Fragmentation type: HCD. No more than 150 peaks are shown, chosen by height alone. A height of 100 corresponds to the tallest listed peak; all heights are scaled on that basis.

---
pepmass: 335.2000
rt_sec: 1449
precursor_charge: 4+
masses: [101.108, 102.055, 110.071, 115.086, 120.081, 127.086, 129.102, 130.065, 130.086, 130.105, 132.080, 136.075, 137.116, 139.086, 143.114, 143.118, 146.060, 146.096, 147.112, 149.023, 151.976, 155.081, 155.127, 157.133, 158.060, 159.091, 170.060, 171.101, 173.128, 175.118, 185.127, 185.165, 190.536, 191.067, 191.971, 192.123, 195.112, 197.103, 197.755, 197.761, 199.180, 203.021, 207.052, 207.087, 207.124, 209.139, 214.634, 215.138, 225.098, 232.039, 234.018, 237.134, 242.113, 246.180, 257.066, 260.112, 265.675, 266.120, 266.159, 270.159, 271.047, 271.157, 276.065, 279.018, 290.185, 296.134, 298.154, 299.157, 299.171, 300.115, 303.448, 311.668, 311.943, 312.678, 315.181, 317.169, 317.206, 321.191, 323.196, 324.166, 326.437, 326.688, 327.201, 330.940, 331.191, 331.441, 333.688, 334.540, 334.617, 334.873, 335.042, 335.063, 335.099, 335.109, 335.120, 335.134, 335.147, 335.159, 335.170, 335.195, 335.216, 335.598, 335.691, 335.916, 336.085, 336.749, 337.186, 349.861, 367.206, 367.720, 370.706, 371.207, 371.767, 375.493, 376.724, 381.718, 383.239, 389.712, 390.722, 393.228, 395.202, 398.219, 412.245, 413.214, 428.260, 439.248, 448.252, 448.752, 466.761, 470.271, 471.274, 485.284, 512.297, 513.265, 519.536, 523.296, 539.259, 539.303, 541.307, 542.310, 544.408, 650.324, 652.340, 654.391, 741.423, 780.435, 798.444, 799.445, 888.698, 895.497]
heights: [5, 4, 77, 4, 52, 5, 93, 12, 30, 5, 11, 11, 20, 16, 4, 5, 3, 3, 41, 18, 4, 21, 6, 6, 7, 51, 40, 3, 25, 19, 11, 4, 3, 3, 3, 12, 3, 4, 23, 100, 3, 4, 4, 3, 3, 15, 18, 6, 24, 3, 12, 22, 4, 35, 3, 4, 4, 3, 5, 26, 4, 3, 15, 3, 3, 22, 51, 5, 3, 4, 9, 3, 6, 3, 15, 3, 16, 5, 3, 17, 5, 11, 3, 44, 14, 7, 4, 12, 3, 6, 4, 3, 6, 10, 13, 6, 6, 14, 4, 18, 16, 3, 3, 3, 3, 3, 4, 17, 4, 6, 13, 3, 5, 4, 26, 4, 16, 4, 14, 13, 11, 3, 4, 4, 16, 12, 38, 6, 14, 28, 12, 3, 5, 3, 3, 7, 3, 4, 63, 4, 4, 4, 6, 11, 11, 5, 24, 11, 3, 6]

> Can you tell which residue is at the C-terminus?
K (lysine).

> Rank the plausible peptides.
KWKPGSLASHVK
P(correct): 0.90
Runners-up: none

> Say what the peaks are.
147.11 = y1, 246.18 = y2, 383.24 = y3, 192.12 = y3 2+, 470.27 = y4, 541.31 = y5, 271.16 = y5 2+, 654.39 = y6, 741.42 = y7, 798.44 = y8, 895.50 = y9, 448.25 = y9 2+, 299.17 = y9 3+, 512.30 = y10 2+, 315.18 = b2, 129.10 = y1-H2O, 130.09 = y1-NH3, 439.25 = y9-H2O 2+, 298.15 = b2-NH3, 523.30 = b4-NH3, 780.44 = b7-NH3, 390.72 = b7-NH3 2+, 101.11 = a1, 330.94 = prec-NH3 4+, 335.20 = prec 4+, 242.11 = PGS internal, 296.13 = ASH internal, 324.17 = SHV internal, 395.20 = ASHV internal, 513.27 = PGSLAS internal, 110.07 = Imm-H, 159.09 = Imm-W, 130.11 = y1-H2O iso1, 299.16 = b2-NH3 iso1, 331.19 = prec-NH3 4+ iso1, 331.44 = prec-NH3 4+ iso2, 448.75 = y9 2+ iso1, 471.27 = y4 iso1, 542.31 = y5 iso1, 799.45 = y8 iso1

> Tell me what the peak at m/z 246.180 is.
The annotation at m/z 246.180 is y2, which stands for the last 2 residues (VK), charge 1+.

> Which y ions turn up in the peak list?
y1, y2, y3, y4, y5, y6, y7, y8, y9 and y10.

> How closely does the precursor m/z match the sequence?
Calc. m/z 335.1977, error +7.0 ppm.

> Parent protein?
Cyclin-dependent kinase 1 (CDK1, P06493), residues 243 to 254.